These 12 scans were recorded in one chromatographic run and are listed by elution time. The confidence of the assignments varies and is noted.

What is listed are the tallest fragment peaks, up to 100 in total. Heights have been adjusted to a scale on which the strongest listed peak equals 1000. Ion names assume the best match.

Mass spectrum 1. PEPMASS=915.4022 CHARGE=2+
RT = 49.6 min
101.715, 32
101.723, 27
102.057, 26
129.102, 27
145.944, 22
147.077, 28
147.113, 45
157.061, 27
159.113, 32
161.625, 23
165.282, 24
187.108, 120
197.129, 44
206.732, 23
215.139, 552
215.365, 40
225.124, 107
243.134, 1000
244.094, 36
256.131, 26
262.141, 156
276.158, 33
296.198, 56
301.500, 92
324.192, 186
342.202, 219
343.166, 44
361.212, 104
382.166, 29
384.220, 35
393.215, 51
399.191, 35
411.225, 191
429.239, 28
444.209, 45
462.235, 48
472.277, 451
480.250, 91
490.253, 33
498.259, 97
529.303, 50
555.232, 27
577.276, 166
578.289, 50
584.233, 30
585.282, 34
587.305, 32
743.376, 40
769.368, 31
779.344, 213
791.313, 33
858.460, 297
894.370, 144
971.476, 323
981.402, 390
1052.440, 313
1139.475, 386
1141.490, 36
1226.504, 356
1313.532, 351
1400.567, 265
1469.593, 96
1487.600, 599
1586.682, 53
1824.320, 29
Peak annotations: 102.057: a1, 129.102: y1-H2O, 147.113: y1, 159.113: VS-CO internal, 187.108: VS internal, 215.139: a2, 225.124: b2-H2O, 243.134: b2, 262.141: y2, 324.192: b3-H2O, 342.202: b3, 361.212: y3, 411.225: b4-H2O, 429.239: b4, 490.253: y4, 498.259: b5-H2O, 585.282: b6-H2O, 779.344: y7, 894.370: y8, 981.402: y9, 1052.440: y10, 1139.475: y11, 1226.504: y12, 1313.532: y13, 1400.567: y14, 1469.593: y15-H2O, 1487.600: y15, 1586.682: y16
Ranked matches:
1) ELVSSSSSASDSDSEVDK picked at isotope +1 - 0.99
Matched intensity: 71%
Precursor neutral mass: 1828.790 Da (M+1 peak)
Stretches of unproven order: E1-L2, S12-S14

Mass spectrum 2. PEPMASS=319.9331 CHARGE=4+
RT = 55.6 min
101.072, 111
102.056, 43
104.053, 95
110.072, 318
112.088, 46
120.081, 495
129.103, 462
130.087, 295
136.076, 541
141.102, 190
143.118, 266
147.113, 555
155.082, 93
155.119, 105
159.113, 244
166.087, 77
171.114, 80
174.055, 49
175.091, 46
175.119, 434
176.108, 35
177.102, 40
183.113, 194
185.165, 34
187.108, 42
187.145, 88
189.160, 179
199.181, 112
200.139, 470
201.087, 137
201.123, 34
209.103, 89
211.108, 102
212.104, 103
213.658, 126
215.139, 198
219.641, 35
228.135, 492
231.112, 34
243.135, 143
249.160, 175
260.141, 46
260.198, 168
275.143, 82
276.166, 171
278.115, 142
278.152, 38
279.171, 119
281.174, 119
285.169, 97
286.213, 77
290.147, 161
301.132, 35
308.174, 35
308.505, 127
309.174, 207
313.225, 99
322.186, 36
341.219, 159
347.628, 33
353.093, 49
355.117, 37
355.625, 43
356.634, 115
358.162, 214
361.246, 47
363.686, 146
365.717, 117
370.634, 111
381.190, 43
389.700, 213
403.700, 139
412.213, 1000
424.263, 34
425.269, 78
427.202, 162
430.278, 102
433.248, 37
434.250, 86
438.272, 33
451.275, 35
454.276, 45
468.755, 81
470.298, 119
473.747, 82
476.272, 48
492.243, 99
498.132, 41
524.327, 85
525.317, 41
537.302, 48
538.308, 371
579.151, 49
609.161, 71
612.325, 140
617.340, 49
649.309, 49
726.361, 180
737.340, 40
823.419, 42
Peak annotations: 110.072: immonium H, 112.088: immonium R-NH3, 175.119: y1, 200.139: a2, 211.108: b2-NH3, 228.135: b2, 275.143: y6+++, 290.147: y2, 313.225: a3, 341.219: b3, 363.686: y5++, 403.700: y6-NH3++, 412.213: y6++, 427.202: y3, 438.272: NLIP internal, 468.755: y7++, 612.325: y4, 649.309: PNK(cam)HD internal, 726.361: y5, 823.419: y6
Ranked matches:
1) INLIPNK(cam)HDR - 0.75
Precursor neutral mass: 1275.703 Da

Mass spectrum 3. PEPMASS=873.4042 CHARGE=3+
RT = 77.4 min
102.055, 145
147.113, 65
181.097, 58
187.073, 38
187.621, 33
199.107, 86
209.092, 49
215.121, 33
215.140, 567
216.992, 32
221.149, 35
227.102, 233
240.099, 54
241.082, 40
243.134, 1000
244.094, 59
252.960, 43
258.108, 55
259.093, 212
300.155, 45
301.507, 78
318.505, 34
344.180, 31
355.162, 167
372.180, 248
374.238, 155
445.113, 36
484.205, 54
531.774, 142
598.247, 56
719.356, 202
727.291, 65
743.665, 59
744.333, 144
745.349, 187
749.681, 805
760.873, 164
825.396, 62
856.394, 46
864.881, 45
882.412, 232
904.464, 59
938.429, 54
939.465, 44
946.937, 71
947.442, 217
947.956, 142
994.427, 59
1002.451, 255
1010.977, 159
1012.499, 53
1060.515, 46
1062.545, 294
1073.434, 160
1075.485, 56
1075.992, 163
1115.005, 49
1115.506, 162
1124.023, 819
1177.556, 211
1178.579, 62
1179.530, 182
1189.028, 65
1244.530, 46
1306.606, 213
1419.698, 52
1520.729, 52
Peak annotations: 102.055: immonium E, 147.113: y1, 187.621: y3++, 199.107: EP-CO internal, 209.092: EP-H2O internal, 215.140: a2, 227.102: EP internal, 240.099: EQ-H2O internal, 241.082: EE-H2O internal, 243.134: b2, 244.094: EN internal, 258.108: EQ internal, 259.093: EE internal, 344.180: a3, 355.162: PEQ internal, 372.180: b3, 374.238: y3, 484.205: EPEQ internal, 598.247: PEQEN internal, 719.356: y6, 727.291: PEQENE internal, 749.681: y19+++, 760.873: y13++, 825.396: y14++, 882.412: y15++, 938.429: y16-NH3++, 946.937: y16++, 1002.451: y17-NH3++, 1010.977: y17++, 1075.485: y18++, 1115.005: y19-H2O++, 1115.506: y19-NH3++, 1124.023: y19++, 1177.556: y10, 1179.530: y20-H2O++, 1244.530: y21-NH3++, 1306.606: y11, 1419.698: y12, 1520.729: y13
Ranked matches:
1) IEEPEQENETLENGTK(cm)TEDNLK - 0.70
Precursor neutral mass: 2617.191 Da

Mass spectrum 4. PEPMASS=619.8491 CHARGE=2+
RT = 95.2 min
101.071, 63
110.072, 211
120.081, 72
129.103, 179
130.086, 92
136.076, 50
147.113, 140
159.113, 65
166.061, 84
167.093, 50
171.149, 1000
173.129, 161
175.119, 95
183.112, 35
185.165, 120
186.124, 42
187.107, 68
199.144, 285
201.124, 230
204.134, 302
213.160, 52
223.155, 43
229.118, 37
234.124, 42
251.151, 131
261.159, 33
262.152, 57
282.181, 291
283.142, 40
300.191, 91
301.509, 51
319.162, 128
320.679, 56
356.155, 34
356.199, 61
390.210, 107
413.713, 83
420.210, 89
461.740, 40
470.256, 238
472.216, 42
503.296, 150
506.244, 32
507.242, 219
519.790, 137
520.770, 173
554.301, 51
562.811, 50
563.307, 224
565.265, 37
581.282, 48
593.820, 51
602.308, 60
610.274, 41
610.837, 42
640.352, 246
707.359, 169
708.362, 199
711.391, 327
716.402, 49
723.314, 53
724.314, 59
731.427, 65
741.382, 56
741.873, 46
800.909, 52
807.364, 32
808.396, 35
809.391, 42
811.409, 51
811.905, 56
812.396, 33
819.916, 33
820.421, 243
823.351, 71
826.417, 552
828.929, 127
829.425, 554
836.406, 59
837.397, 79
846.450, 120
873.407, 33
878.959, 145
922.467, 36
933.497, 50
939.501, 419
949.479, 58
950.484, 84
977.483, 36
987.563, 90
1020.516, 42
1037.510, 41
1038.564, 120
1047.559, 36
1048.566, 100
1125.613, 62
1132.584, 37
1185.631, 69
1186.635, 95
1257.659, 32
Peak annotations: 101.071: immonium Q, 110.072: immonium H, 173.129: a2, 175.119: y1, 183.112: b2-H2O, 201.124: b2, 262.152: y2, 282.181: b3-H2O, 300.191: b3, 320.679: y5++, 356.199: y6++, 390.210: y3, 413.713: y7++, 461.740: y8-NH3++, 470.256: y8++, 503.296: y4, 519.790: y9++, 554.301: y10-H2O++, 563.307: y10++, 610.837: precursor-H2O++, 640.352: y5, 711.391: y6, 809.391: y7-NH3, 826.417: y7, 922.467: y8-NH3, 939.501: y8, 1038.564: y9, 1047.559: b10-NH3, 1125.613: y10
Ranked matches:
1) LSVLDAHLQSR - 0.99
Matched intensity: 37%
Precursor neutral mass: 1237.684 Da
Stretches of unproven order: none

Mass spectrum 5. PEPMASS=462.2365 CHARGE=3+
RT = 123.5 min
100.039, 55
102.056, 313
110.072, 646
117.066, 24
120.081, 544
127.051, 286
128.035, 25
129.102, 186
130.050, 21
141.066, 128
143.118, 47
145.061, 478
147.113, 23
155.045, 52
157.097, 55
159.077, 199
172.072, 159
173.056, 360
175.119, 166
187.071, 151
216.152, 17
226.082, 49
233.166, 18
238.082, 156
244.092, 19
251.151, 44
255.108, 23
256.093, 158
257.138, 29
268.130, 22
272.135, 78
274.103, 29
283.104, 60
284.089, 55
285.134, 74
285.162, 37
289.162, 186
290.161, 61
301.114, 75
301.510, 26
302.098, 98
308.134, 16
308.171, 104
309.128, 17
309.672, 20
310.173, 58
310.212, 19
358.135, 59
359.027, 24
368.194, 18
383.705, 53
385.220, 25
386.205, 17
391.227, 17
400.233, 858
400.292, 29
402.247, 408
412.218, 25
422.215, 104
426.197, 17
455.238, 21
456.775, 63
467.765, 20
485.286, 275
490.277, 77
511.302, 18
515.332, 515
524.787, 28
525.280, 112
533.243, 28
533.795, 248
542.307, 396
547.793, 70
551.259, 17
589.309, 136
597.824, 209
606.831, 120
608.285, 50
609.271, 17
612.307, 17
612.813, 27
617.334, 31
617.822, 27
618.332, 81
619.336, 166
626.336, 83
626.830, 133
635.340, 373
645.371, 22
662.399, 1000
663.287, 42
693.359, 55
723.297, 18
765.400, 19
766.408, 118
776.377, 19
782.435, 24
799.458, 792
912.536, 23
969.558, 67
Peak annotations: 102.056: immonium E, 110.072: immonium H, 120.081: immonium F, 145.061: a2, 155.045: b2-H2O, 159.077: GE-CO internal, 172.072: NG internal, 173.056: b2, 175.119: y1, 187.071: GE internal, 226.082: EN-H2O internal, 244.092: EN internal, 251.151: IH internal, 257.138: HF-CO internal, 272.135: y2-NH3, 274.103: a3, 283.104: GEN-H2O internal, 284.089: b3-H2O, 285.134: HF internal, 289.162: y2, 301.114: GEN internal, 302.098: b3, 308.171: GIH internal, 358.135: GENG internal, 385.220: y3-NH3, 400.233: y6++, 402.247: y3, 422.215: NGIH internal, 455.238: GIHF internal, 456.775: y7++, 485.286: y8++, 511.302: IHFL internal, 515.332: y4, 533.795: y9-NH3++, 542.307: y9++, 597.824: y10-H2O++, 606.831: y10++, 626.336: y11-H2O++, 626.830: y11-NH3++, 635.340: y11++, 645.371: y5-NH3, 662.399: y5, 782.435: y6-NH3, 799.458: y6, 912.536: y7, 969.558: y8
Ranked matches:
1) N(deam)GENGIHFLLNR - 0.98
Matched intensity: 77%
Precursor neutral mass: 1383.688 Da
Stretches of unproven order: none

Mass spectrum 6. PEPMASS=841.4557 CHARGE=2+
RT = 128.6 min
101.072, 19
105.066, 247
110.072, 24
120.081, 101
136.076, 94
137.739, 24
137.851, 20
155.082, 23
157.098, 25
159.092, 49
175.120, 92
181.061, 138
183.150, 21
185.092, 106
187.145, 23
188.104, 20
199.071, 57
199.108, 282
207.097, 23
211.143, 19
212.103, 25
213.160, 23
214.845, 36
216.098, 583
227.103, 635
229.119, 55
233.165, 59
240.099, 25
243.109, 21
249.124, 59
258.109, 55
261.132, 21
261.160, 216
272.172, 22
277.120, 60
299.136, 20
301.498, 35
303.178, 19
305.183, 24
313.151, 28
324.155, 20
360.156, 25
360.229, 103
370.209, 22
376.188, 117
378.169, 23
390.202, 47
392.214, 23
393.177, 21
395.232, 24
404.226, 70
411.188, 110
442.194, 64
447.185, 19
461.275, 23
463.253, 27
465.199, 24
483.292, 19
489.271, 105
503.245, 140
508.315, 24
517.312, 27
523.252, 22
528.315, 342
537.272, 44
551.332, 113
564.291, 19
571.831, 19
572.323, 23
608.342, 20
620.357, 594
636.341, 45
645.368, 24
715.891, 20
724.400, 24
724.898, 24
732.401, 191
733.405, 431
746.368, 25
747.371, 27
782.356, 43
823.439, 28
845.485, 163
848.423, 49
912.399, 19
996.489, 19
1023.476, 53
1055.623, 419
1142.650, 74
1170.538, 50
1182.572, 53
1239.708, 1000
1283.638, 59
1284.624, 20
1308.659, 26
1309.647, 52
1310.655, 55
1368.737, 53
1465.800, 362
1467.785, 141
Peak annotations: 101.072: immonium Q, 157.098: PS-CO internal, 175.120: y1, 183.150: PI-CO internal, 185.092: PS internal, 188.104: a2, 199.071: b2-NH3, 199.108: PE-CO internal, 211.143: PI internal, 216.098: b2, 227.103: PE internal, 303.178: y2, 313.151: b3, 324.155: PEP internal, 395.232: PSPI internal, 404.226: y3, 411.188: PEPS internal, 442.194: b4, 508.315: PSPIL internal, 517.312: y4, 528.315: y9++, 571.831: y10++, 620.357: y11++, 645.368: y5, 724.400: y13-H2O++, 724.898: y13-NH3++, 732.401: y6, 733.405: y13++, 845.485: y7, 1055.623: y9, 1142.650: y10, 1239.708: y11, 1465.800: y13
Ranked matches:
1) SQPEPSPILSQLTQR picked at isotope +1 - 0.90
Matched intensity: 64%
Precursor neutral mass: 1680.897 Da (M+1 peak)
Stretches of unproven order: S1-Q2, P7-I8

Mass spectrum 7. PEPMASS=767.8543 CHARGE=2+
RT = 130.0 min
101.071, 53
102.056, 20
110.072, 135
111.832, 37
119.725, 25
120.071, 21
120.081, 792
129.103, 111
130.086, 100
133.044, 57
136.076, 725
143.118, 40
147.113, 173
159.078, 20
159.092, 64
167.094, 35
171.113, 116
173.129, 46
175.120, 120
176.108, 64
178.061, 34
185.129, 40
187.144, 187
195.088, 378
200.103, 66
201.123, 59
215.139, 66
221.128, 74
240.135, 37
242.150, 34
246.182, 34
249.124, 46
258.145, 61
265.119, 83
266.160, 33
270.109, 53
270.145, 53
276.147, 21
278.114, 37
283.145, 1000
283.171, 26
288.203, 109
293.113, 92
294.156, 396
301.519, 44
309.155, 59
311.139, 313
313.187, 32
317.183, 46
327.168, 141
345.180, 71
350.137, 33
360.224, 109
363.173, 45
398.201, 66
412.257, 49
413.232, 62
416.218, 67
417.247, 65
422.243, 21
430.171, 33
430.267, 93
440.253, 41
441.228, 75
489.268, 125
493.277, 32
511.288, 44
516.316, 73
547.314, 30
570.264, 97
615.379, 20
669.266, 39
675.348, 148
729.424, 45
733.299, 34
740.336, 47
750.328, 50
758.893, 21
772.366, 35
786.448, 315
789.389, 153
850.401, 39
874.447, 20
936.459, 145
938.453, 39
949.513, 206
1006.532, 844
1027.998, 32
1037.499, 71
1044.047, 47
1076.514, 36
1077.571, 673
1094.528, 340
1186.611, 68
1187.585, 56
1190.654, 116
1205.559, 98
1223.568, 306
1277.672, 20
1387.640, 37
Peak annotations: 102.056: immonium E, 120.081: immonium F, 129.103: y1-H2O, 130.086: y1-NH3, 136.076: immonium Y, 147.113: y1, 159.078: GT internal, 159.092: immonium W, 221.128: TF-CO internal, 246.182: y2, 249.124: TF internal, 265.119: YE-CO internal, 283.145: a2, 293.113: YE internal, 311.139: b2, 350.137: YEG internal, 360.224: y3, 430.171: NWE internal, 489.268: y4, 675.348: y5, 772.366: y6-NH3, 789.389: y6, 936.459: y7, 1037.499: y8, 1076.514: y9-H2O, 1094.528: y9, 1205.559: y10-H2O, 1223.568: y10
Ranked matches:
1) FYEGTFNWENVK picked at isotope +1 - 0.99
Matched intensity: 45%
Precursor neutral mass: 1533.694 Da (M+1 peak)
Stretches of unproven order: F1-Y2

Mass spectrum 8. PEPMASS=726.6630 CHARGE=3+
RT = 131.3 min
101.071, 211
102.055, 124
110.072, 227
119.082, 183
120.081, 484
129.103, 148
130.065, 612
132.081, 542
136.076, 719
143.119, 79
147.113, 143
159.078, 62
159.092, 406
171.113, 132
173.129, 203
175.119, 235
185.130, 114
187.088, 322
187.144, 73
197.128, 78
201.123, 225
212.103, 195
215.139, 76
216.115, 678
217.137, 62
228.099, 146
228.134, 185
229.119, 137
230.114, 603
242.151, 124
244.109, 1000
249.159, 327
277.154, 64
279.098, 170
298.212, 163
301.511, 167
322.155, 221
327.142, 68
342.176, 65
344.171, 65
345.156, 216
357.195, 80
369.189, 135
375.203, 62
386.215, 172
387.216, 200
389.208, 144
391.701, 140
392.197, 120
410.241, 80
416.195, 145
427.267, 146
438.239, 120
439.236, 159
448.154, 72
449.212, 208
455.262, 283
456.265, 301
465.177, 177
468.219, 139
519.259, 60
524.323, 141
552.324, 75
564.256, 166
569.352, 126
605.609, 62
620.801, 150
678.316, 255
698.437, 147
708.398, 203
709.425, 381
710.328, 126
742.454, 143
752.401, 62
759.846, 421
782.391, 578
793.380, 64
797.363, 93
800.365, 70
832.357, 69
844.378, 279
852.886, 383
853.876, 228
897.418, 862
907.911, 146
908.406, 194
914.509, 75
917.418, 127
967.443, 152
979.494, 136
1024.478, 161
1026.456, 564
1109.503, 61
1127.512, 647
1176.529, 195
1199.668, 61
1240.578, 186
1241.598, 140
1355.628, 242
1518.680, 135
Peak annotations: 101.071: immonium Q, 102.055: immonium E, 110.072: immonium H, 136.076: immonium Y, 159.078: y2-H2O, 159.092: immonium W, 187.144: LT-CO internal, 197.128: LT-H2O internal, 201.123: DL-CO internal, 212.103: TQ-H2O internal, 215.139: LT internal, 216.115: a2, 229.119: DL internal, 230.114: TQ internal, 244.109: b2, 279.098: YD internal, 327.142: b3-H2O, 345.156: b3, 391.701: y8++, 416.195: WTQ internal, 449.212: y9++, 465.177: WYD internal, 468.219: y5, 564.256: y11++, 620.801: y12++, 678.316: y13++, 759.846: y14++, 782.391: y8, 844.378: y15-NH3++, 852.886: y15++, 897.418: y9, 907.911: y16-H2O++, 908.406: y16-NH3++, 967.443: y17++, 1026.456: y10, 1109.503: y11-H2O, 1127.512: y11, 1240.578: y12, 1355.628: y13, 1518.680: y14
Ranked matches:
1) GWTQWYDLTEDGTRPHGAS picked at isotope +1 - 0.99
Matched intensity: 54%
Precursor neutral mass: 2176.967 Da (M+1 peak)
Stretches of unproven order: G1-W2, G12-R14, P15-S19

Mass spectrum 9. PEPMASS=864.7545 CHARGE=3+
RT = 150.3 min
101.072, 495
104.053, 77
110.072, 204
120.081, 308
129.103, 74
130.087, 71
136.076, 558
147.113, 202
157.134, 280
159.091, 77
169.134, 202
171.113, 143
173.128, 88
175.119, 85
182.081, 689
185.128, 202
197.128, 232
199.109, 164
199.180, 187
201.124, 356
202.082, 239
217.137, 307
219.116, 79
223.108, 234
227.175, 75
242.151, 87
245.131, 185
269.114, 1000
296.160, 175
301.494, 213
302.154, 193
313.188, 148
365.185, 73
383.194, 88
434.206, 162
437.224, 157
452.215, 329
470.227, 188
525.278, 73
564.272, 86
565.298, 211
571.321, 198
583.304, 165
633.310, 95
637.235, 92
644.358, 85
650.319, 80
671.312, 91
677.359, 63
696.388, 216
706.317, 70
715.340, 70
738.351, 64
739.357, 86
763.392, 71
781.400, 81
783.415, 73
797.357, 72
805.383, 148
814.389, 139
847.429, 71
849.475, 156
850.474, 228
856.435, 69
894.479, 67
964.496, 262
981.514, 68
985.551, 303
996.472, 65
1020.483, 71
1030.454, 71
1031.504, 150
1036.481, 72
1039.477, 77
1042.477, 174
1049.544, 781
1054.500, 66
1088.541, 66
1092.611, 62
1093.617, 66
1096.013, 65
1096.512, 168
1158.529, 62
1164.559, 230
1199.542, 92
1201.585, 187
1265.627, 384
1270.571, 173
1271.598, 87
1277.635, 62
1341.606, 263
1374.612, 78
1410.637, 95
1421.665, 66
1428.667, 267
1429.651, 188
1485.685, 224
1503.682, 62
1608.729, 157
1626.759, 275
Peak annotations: 104.053: immonium M, 110.072: immonium H, 136.076: immonium Y, 182.081: y1, 202.082: b2, 242.151: GLA internal, 269.114: y2, 296.160: PTP internal, 313.188: GLAA internal, 383.194: SPTP internal, 470.227: PPTSS internal, 583.304: PPTSSI internal, 671.312: b14++, 706.317: b15-NH3++, 797.357: b8, 805.383: b17-NH3++, 964.496: y9, 996.472: b21-NH3++, 1039.477: b22-H2O++, 1096.013: b23-H2O++, 1096.512: b23-NH3++, 1199.542: b12, 1270.571: b13, 1341.606: b14, 1410.637: b15-H2O, 1428.667: b15, 1608.729: b17-H2O, 1626.759: b17
Ranked matches:
1) SNSSGNLHMTGLAASPTPPTSSIISY picked at isotope +2 - 0.90
Matched intensity: 35%
Precursor neutral mass: 2591.242 Da (M+2 peak)
Stretches of unproven order: S1-N2, S3-H8, M9-L12, P16-T17, P18-I24

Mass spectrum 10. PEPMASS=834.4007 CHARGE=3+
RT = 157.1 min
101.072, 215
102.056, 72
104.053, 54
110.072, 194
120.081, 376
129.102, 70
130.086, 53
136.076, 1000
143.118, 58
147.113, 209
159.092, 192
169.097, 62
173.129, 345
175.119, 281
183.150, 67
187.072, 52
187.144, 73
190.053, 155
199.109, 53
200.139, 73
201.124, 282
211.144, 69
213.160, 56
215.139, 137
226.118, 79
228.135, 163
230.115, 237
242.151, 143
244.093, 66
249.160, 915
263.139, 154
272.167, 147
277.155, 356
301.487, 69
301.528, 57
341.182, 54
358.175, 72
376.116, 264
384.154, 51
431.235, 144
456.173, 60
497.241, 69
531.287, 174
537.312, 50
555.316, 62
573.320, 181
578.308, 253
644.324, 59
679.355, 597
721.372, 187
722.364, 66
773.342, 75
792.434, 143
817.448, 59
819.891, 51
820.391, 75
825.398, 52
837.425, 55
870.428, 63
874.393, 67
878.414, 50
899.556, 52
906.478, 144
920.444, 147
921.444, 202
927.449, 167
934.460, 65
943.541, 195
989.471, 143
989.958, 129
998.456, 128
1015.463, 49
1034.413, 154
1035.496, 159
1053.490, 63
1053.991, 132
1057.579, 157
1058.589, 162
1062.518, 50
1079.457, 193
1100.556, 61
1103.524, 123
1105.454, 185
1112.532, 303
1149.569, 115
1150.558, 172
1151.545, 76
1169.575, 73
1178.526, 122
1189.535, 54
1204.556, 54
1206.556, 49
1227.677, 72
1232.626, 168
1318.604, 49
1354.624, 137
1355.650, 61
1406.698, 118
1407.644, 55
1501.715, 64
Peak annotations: 101.072: immonium Q, 102.056: immonium E, 110.072: immonium H, 120.081: immonium F, 136.076: immonium Y, 175.119: y1, 249.160: a2, 277.155: b2, 358.175: TQQ internal, 431.235: y3, 578.308: y4, 679.355: y5, 792.434: y6, 819.891: y13++, 820.391: y13++ isotope, 906.478: y7, 989.471: y16-NH3++, 1035.496: b17++, 1053.490: y17-NH3++, 1053.991: y17-NH3++ isotope, 1103.524: y18-H2O++, 1112.532: y18++, 1150.558: y9, 1354.624: y11, 1501.715: y12
Ranked matches:
1) YLTQQIDHFGFDENLTFQQR picked at isotope +1 - 0.95
Matched intensity: 44%
Precursor neutral mass: 2500.180 Da (M+1 peak)
Stretches of unproven order: Y1-L2, T3-D7, G10-F11, D12-E13

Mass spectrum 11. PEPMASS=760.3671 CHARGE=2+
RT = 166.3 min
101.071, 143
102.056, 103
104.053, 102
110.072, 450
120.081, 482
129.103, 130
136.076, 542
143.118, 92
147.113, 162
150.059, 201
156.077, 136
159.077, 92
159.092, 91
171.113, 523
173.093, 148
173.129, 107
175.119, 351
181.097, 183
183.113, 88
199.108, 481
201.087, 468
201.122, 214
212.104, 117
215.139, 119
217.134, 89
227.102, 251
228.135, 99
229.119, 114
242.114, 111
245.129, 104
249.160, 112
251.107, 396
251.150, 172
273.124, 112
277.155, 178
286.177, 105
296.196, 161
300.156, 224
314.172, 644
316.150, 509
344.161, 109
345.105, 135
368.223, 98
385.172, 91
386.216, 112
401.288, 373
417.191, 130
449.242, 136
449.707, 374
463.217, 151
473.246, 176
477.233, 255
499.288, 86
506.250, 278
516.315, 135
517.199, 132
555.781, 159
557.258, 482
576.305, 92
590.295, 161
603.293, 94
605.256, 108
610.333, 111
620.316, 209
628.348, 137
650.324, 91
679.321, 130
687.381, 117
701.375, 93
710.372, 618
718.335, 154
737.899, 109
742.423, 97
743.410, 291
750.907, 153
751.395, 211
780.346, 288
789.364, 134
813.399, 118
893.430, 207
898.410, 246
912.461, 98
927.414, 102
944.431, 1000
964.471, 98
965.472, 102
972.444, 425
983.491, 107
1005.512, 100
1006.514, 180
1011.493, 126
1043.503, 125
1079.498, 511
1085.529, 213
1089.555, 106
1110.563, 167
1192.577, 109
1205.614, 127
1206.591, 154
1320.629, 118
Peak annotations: 102.056: immonium E, 104.053: immonium M, 110.072: immonium H, 120.081: immonium F, 136.076: immonium Y, 156.077: y1, 173.093: a2, 201.087: b2, 286.177: a3, 300.156: ELG internal, 314.172: b3, 417.191: y3, 449.242: a4, 477.233: b4, 576.305: b5, 605.256: y5, 718.335: y6, 927.414: y8-NH3, 944.431: y8, 1043.503: y9, 1085.529: b10-H2O
Ranked matches:
1) AEIYVPELGMNFH - 0.99
Matched intensity: 28%
Precursor neutral mass: 1518.720 Da
Stretches of unproven order: A1-E2, P6-E7, G9-M10, N11-F12

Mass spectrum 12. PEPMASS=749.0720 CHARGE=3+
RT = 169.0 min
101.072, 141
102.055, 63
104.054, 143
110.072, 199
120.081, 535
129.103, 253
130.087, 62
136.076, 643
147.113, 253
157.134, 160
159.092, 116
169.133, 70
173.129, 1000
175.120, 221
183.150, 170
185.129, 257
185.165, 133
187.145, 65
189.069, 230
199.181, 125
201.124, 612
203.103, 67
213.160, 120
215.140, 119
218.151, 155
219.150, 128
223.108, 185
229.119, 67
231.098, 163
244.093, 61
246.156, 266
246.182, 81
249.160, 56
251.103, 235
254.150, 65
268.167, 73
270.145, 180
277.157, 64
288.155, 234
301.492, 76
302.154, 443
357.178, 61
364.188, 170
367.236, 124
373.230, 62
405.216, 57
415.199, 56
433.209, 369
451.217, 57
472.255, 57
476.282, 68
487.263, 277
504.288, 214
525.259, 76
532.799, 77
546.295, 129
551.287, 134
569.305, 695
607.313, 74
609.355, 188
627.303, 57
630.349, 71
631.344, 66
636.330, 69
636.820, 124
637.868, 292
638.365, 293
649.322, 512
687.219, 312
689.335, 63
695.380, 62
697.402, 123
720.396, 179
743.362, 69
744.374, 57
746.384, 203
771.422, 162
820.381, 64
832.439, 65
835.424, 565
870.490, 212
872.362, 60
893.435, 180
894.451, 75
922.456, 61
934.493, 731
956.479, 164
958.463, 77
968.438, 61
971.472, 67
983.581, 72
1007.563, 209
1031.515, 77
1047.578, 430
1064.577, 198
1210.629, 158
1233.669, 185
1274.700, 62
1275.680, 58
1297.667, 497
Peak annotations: none made
Ranked matches: unknown
Precursor neutral mass: 2244.194 Da

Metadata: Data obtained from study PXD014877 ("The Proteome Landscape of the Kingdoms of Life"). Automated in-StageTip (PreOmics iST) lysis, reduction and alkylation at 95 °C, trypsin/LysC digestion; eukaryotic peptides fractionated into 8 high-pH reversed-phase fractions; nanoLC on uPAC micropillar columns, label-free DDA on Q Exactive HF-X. Conditions of this sample: organism: Gallus gallus; fraction: high-pH fraction 7. Digested with trypsin. Fragmentation = HCD.